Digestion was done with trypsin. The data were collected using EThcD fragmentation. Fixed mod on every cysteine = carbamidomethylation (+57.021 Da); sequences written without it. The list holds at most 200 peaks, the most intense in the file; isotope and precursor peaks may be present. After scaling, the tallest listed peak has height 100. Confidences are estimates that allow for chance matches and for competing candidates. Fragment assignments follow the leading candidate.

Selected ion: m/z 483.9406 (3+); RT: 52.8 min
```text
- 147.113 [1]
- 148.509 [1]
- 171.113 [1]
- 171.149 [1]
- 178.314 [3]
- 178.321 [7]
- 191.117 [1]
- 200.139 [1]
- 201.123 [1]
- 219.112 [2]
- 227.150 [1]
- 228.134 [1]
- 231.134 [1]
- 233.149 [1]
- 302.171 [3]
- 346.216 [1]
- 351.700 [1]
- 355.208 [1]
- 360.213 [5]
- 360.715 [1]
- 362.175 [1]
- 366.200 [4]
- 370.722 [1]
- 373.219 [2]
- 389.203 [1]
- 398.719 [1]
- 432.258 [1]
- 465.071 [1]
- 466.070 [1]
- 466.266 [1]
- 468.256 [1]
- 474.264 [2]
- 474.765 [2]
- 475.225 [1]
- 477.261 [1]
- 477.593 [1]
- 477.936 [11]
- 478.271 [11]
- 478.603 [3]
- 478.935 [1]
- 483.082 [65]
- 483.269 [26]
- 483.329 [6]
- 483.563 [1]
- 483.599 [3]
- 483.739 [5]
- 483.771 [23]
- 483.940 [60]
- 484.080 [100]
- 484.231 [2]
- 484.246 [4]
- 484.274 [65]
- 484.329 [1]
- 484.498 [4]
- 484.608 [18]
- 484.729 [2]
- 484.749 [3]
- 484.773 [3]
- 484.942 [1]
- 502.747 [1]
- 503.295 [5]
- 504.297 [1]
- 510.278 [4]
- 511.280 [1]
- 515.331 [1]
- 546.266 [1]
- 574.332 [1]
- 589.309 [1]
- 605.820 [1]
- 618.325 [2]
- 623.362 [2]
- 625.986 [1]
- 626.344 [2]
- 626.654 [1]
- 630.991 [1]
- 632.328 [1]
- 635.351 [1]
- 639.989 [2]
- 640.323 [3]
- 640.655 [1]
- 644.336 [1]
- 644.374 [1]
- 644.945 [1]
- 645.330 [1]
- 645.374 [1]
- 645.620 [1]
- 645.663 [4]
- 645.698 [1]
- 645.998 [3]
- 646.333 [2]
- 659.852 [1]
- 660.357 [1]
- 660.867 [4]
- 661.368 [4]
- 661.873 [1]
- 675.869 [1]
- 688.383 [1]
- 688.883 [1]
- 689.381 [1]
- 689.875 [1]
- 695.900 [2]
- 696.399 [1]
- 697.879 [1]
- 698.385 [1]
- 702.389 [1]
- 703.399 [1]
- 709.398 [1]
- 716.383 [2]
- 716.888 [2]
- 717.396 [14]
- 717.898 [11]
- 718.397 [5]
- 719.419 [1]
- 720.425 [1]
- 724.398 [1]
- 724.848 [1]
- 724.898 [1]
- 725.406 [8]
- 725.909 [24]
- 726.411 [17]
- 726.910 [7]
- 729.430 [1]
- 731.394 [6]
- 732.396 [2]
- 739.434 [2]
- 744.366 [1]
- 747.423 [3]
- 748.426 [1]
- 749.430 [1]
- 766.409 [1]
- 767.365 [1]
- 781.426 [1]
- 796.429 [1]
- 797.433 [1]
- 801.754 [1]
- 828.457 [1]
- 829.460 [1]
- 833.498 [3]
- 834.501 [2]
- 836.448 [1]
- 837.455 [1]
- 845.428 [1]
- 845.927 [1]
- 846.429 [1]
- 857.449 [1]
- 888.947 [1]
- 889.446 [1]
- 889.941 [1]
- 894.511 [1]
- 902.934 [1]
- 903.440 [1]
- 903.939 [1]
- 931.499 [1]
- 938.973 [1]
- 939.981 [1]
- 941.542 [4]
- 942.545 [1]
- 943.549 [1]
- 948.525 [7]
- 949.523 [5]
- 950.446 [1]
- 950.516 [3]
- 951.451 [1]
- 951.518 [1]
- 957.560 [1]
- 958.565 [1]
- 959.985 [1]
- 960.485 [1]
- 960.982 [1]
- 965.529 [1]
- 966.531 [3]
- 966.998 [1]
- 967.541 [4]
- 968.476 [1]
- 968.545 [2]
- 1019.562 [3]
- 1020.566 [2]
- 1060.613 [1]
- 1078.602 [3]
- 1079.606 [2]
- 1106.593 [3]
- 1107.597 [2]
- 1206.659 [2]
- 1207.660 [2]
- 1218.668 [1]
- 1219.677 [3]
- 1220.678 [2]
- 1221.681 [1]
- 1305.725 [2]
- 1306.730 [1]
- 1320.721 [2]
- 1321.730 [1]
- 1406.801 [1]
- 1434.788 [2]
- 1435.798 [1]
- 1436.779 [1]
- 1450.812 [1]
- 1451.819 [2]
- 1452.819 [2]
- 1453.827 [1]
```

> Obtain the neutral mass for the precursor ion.
Using (m/z − 1.00728) × 3, the mass is 1448.800 Da.

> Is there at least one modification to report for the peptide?
Negative.

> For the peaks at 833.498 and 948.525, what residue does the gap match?
The two peaks differ by 115.027; this matches aspartate (D), residue mass 115.027.

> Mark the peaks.
147.113: y1
731.394: y7
366.200: y7 2+
957.560: y9
432.258: z4
503.295: z5
618.325: z6
828.457: z8
941.542: z9
1078.602: z10
1206.659: z11
1305.725: z12
228.134: b2
360.213: b6 2+
931.499: b8
373.219: c3
510.278: c4
623.362: c5
833.498: c7
948.525: c8
474.765: c8 2+
1019.562: c9
1106.593: c10
1219.677: c11
1320.721: c12
660.867: c12 2+
231.134: y2-NH3
233.149: z2+H
716.383: z7+H
829.460: z8+H
942.545: z9+H
1079.606: z10+H
1207.660: z11+H
1306.730: z12+H
589.309: b5-NH3
351.700: b6-NH3 2+
1218.668: c11-H
200.139: a2
477.936: parent-H2O 3+
483.940: parent 3+
725.406: parent 2+
201.123: int SL
302.171: int SLT
360.715: b6 2+ iso1
478.271: parent-H2O 3+ iso1
478.603: parent-H2O 3+ iso2
478.935: parent-H2O 3+ iso3
504.297: z5 iso1
511.280: c4 iso1
661.368: c12 2+ iso1
661.873: c12 2+ iso2
732.396: y7 iso1
834.501: c7 iso1
943.549: z9+H iso1
949.523: c8 iso1
958.565: y9 iso1
1020.566: c9 iso1
1107.597: c10 iso1
1220.678: c11 iso1
1221.681: c11 iso2
1321.730: c12 iso1

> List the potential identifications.
QVQHLLPDASLTK
Certainty: 99%